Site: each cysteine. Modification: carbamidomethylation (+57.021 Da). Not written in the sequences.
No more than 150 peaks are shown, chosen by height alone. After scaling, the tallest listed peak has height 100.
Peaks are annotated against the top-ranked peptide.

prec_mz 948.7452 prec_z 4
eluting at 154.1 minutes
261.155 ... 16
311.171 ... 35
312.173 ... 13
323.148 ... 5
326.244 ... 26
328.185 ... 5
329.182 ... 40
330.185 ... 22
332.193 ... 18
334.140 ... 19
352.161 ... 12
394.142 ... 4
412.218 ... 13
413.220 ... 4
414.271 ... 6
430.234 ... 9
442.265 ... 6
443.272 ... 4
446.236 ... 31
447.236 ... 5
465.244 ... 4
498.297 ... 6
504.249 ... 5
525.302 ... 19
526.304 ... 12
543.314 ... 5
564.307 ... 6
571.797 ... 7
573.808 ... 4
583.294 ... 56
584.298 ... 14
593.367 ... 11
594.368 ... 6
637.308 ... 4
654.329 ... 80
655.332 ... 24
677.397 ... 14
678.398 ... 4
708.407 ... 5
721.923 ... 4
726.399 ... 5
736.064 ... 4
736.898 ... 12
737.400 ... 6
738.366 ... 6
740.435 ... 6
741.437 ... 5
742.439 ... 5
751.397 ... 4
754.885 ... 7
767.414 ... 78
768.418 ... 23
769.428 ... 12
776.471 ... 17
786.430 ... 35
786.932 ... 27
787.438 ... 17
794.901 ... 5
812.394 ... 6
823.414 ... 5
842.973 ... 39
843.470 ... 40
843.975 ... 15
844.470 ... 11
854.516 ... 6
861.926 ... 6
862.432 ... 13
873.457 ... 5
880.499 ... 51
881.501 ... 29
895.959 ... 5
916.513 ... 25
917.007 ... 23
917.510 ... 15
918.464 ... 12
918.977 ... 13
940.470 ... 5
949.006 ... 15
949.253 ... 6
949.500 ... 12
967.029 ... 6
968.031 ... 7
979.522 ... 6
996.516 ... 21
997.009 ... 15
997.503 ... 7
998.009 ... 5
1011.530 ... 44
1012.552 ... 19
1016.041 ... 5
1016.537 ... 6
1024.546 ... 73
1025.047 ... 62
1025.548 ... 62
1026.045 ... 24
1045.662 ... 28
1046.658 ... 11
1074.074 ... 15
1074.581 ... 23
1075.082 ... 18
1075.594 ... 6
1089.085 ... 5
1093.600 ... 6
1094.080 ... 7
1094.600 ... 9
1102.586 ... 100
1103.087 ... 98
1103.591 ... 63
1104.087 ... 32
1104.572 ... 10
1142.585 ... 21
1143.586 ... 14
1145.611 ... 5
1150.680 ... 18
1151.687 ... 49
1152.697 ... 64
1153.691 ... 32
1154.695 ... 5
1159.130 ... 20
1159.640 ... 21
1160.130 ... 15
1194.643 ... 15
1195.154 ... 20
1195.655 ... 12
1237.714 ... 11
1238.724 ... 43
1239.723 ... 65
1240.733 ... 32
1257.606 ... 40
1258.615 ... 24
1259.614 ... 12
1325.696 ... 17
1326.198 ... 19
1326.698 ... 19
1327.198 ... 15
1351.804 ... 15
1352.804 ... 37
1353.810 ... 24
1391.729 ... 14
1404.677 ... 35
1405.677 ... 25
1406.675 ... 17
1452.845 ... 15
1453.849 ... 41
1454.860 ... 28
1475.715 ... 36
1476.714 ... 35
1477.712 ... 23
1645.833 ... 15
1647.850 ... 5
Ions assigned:
ion	m/z
y3	261.155
y4	332.193
y5	446.236
y6	583.294
y7	654.329
y8	767.414
y9	880.499
y10	1011.530
y11	1142.585
y11²⁺	571.797
y12	1257.606
y13	1404.677
y14	1475.715
y14²⁺	738.366
y15²⁺	794.901
y16	1645.833
y16²⁺	823.414
b3	326.244
b6	677.397
b7	776.471
b9	1045.662
b14²⁺	786.430
b15²⁺	842.973
b16²⁺	916.513
b17²⁺	967.029
b18²⁺	1024.546
b19²⁺	1074.074
b20²⁺	1102.586
b21²⁺	1159.130
b22²⁺	1194.643
b24²⁺	1325.696
y7-NH3	637.308
b18-NH3²⁺	1016.041
b20-NH3²⁺	1094.080
internal AHN	323.148
internal IVD	328.185
internal AFD	334.140
internal VDH	352.161
internal FDM	394.142
internal IVDH	465.244
y5 isotope	447.236
y6 isotope	584.298
y7 isotope	655.332
b6 isotope	678.398
y8 isotope	768.418
y8 2nd isotope	769.428
b14²⁺ isotope	786.932
b14²⁺ 2nd isotope	787.438
b15²⁺ isotope	843.470
b15²⁺ 2nd isotope	843.975
b15²⁺ 3rd isotope	844.470
y9 isotope	881.501
b16²⁺ isotope	917.007
b16²⁺ 2nd isotope	917.510
b18-NH3²⁺ isotope	1016.537
b18²⁺ isotope	1025.047
b18²⁺ 2nd isotope	1025.548
b18²⁺ 3rd isotope	1026.045
b9 isotope	1046.658
b19²⁺ isotope	1074.581
b19²⁺ 2nd isotope	1075.082
b20²⁺ isotope	1103.087
b20²⁺ 2nd isotope	1103.591
b20²⁺ 3rd isotope	1104.087
y11 isotope	1143.586
b21²⁺ isotope	1159.640
b22²⁺ isotope	1195.154
b22²⁺ 2nd isotope	1195.655
y12 isotope	1258.615
y12 2nd isotope	1259.614
b24²⁺ isotope	1326.198
b24²⁺ 2nd isotope	1326.698
b24²⁺ 3rd isotope	1327.198
y13 isotope	1405.677
y13 2nd isotope	1406.675
y14 isotope	1476.714
y14 2nd isotope	1477.712
Call: VIIVDHVLRPEGNELFTDVGIAFDMMLLAHNAGGK
Conf.: 0.99
Next best: none close
Explained intensity: 66%
Backbone bonds with an ion: 23 of 34
Neutral mass: 3790.952 Da

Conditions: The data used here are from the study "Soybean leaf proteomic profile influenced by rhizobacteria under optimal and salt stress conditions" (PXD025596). The sample comes from Glycine max. Sample details: material: leaf; setting: growth chamber, vermiculite; time: 28 days after planting. The peptides result from digestion with trypsin. Instrument used: Q Exactive HF.